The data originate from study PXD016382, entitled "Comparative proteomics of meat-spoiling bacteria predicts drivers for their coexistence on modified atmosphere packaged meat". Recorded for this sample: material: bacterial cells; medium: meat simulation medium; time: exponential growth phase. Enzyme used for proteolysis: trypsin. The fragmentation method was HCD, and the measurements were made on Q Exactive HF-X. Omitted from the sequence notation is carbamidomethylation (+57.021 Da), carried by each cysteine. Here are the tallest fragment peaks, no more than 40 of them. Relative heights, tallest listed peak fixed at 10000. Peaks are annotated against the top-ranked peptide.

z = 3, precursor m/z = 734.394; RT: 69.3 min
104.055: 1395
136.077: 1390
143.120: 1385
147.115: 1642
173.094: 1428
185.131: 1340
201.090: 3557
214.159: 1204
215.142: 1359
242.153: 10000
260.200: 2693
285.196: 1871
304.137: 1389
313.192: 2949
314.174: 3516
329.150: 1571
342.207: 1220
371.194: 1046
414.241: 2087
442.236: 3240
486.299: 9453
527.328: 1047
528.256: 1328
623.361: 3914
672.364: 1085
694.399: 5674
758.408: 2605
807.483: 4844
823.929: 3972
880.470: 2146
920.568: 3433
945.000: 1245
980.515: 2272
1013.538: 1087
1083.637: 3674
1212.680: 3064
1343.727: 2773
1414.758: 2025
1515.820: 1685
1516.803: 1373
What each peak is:
147.115: y1
260.200: y2
486.299: y4
623.361: y5
694.399: y6
807.483: y7
920.568: y8
1083.637: y9
1212.680: y10
1343.727: y11
672.364: y11^2
1414.758: y12
1515.820: y13
758.408: y13^2
823.929: y14^2
880.470: y15^2
945.000: y16^2
980.515: y17^2
242.153: b3
313.192: b4
442.236: b5
214.159: a3
285.196: a4
414.241: a5
173.094: int TA
185.131: int IA
201.090: int AE
304.137: int MTA
314.174: int IAE
104.055: imm. M
136.077: imm. Y
Suggested sequence: AGIAEIMTAMEYLIAHPEIK
Confidence: 0.99
Calculated monoisotopic mass: 2200.1272 Da | Explained intensity: 89% | From protein: Peptidase T (pepT, A0A1D2LGF3) | Location: 143-162 | Observed mass: 2200.160 Da | Order not shown by the fragments: A1-I3, P17-E18